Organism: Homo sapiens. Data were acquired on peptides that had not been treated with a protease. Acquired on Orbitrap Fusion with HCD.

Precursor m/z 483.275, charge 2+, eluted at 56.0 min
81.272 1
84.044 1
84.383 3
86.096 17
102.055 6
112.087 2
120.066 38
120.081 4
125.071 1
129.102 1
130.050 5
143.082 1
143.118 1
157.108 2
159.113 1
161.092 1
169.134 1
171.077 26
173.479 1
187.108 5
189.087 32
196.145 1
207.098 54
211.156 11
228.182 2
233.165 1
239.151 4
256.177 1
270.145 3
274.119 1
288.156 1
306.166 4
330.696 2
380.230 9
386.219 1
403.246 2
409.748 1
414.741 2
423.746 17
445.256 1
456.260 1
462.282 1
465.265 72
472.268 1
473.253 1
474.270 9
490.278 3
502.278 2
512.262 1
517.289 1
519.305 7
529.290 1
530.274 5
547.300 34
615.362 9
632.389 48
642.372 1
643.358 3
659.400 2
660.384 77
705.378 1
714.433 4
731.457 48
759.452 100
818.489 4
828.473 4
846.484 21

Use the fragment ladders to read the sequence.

The precursor is at m/z 483.275, its charge is 2+, and its neutral mass is 964.535 Da.

Beginning at water plus a proton (19.018), read the y ions from the C-terminus:
y1 120.066: +101.048 = T
y2 207.098: +87.032 = S
y3 306.166: +99.068 = V
From the last y ion up to MH+: 659.38 = unidentified residues

Starting from a proton (1.007), the b series reads from the N-terminus:
b2 256.177: +255.170 = possibly R + V
b3 403.246: +147.069 = F
b4 490.278: +87.032 = S
b5 547.300: +57.022 = G
b6 660.384: +113.084 = L/I
b7 759.452: +99.068 = V
b8 846.484: +87.032 = S
From the final b ion to the full peptide (MH+, water subtracted): 101.05 = T

Combined: <gap 255.170>FSGLVST. These steps give only the mass of each gap. L = Leu or Ile.

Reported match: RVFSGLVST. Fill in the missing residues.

RV accounts for the 255.170 gap (calc. 255.170).
Calculated mass 964.534 Da; observed 964.535 Da.

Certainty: very strong, 99%
Identified fragments:
759.45 → b7
660.38 → b6
207.10 → y2
731.46 → a7
632.39 → a6
120.07 → y1
547.30 → b5
189.09 → y2-H2O
846.48 → b8
86.10 → L/I immonium
423.75 → b8²⁺
380.23 → b7²⁺
474.27 → prec-H2O²⁺
519.31 → a5
102.06 → y1-H2O
530.27 → b5-NH3
187.11 → int VS
818.49 → a8
120.08 → F immonium
828.47 → b8-H2O
239.15 → b2-NH3
306.17 → y3
490.28 → b4
643.36 → b6-NH3
112.09 → R-NH3 immonium
414.74 → b8-H2O²⁺
330.70 → b6²⁺
403.25 → b3
228.18 → a2
462.28 → a4
288.16 → y3-H2O
159.11 → int VS-CO
386.22 → b3-NH3
472.27 → b4-H2O
256.18 → b2
529.29 → b5-H2O
642.37 → b6-H2O
473.25 → b4-NH3